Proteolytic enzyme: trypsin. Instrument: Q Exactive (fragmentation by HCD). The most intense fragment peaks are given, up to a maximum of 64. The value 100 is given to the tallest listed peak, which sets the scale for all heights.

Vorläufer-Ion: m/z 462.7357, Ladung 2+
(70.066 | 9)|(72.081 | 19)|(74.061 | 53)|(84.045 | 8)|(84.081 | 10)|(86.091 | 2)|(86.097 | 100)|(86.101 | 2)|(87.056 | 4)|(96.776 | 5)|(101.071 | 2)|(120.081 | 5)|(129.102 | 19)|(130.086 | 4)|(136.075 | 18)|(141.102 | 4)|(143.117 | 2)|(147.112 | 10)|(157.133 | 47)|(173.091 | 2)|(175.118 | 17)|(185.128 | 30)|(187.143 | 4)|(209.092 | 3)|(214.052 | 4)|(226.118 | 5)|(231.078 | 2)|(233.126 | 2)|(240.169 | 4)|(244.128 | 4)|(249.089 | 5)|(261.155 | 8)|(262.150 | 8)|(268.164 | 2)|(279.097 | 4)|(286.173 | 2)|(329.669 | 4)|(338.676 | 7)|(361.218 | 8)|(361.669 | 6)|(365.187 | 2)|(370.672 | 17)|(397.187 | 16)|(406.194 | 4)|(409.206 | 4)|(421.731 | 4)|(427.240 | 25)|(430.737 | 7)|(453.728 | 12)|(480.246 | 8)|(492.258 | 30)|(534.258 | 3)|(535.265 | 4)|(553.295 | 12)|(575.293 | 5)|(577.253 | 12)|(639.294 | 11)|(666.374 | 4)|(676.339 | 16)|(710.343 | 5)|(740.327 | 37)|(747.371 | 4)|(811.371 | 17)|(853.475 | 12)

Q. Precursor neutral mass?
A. Mass (neutral) 923.457 Da, computed as (m/z − 1.00728) × 2.

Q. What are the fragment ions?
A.
175.118 y1 +R
262.150 y2 +S
361.218 y3 +V
492.258 y4 +M
639.294 y5 +M(ox)
370.672 y6++ +T
811.371 y7 +A
406.194 y7++
185.128 b2 +LA
286.173 b3 +T
575.293 y5-CH4SO
676.339 y6-CH4SO
338.676 y6-CH4SO++
361.669 y6-H2O++
397.187 y7-H2O++
268.164 b3-H2O
157.133 a2
430.737 precursor-CH4SO++
453.728 precursor-H2O++
173.091 int AT
231.078 int TM(ox)-H2O
249.089 int TM(ox)
72.081 imm. V
74.061 imm. T
86.097 imm. L/I

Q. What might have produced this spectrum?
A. LATM(ox)MVSR
Probability correct: 99%
Other possibilities: none

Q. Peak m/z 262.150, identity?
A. The peak at m/z 262.150 belongs to y2, i.e. the last 2 residues (SR), charge 1+.